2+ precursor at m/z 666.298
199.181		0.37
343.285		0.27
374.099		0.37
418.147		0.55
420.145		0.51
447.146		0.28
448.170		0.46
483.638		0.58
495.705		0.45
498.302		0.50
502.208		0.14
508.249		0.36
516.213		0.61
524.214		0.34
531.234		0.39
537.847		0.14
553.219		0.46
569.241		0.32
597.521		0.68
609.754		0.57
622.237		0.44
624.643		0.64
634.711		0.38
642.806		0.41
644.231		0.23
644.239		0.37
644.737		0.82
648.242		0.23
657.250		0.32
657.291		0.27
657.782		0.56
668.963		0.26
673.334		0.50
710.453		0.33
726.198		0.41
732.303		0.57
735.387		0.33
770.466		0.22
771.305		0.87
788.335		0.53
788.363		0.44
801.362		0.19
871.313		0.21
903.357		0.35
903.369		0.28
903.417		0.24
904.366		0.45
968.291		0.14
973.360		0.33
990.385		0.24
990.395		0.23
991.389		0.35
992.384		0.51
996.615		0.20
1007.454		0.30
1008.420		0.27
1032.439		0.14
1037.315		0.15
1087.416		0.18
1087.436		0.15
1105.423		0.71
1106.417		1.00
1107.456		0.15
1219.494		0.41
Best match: LLDSDQELY(+79.97)R
Certainty: 0.99
Modifications: phosphorylation on Y9
Calculated monoisotopic mass: 1330.5806 Da
Matched intensity: 28%
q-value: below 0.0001
Taxon: Homo sapiens
Precursor neutral mass: 1330.581 Da
Assignments: a2 = 199.18 | y2 = 418.15 | y7^2 = 495.71 | y3 = 531.23 | y8^2 = 553.22 | y9^2 = 609.75 | p-18^2 = 657.29 | p-17^2 = 657.78 | y5-17 = 771.31 | y5 = 788.34 | b7 = 801.36 | y6 = 903.36 | y7-17 = 973.36 | y7 = 990.40 | y8-18 = 1087.42 | y8 = 1105.42

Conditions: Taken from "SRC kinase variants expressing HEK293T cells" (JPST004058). Sample origin: Homo sapiens. The enzyme used for digestion was trypsin.